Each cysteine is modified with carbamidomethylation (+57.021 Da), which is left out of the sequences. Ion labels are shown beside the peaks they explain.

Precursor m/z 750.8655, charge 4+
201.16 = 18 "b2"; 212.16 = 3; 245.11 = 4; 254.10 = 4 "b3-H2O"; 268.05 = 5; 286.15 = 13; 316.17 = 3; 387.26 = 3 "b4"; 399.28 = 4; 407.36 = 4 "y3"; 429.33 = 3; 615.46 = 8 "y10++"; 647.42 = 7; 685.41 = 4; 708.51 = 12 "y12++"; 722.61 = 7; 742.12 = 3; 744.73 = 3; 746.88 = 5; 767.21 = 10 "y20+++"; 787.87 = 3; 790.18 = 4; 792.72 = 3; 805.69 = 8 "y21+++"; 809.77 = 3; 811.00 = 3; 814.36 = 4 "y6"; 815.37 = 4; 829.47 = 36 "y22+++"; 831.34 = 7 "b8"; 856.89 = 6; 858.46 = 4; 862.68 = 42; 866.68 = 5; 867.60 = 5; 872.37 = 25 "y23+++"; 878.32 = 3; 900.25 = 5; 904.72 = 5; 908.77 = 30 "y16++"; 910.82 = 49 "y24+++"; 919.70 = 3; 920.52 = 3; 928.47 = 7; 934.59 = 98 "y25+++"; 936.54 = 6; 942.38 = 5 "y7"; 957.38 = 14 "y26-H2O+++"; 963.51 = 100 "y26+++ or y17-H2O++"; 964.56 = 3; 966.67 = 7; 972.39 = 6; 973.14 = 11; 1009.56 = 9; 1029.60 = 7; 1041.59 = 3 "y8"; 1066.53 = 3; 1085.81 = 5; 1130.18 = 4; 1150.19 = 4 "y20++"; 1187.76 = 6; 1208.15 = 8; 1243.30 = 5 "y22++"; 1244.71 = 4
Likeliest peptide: LSADEADELLKGVEDGEGMVKYEDFIK
Match probability: 99%
Formula: C131H206N30O48S
Precursor mass error: +0.2 ppm
Share of listed intensity explained: 64%
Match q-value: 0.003
Protein: Myosin, essential light chain (mlc-3, P53014)
Protein's organism: Caenorhabditis elegans

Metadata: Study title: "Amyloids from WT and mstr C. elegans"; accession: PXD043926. The sample comes from Caenorhabditis elegans. Experimental condition: strain: N2; genotype: wild type; material: whole worms; time: young adult; extract: amyloid enrichment (water-recovered, NaCl-precipitated insoluble fraction). Proteins were cut into peptides with trypsin. Which instrument and fragmentation? Orbitrap Fusion Lumos and HCD. MS2 resolution: low (0.5 m/z tolerance).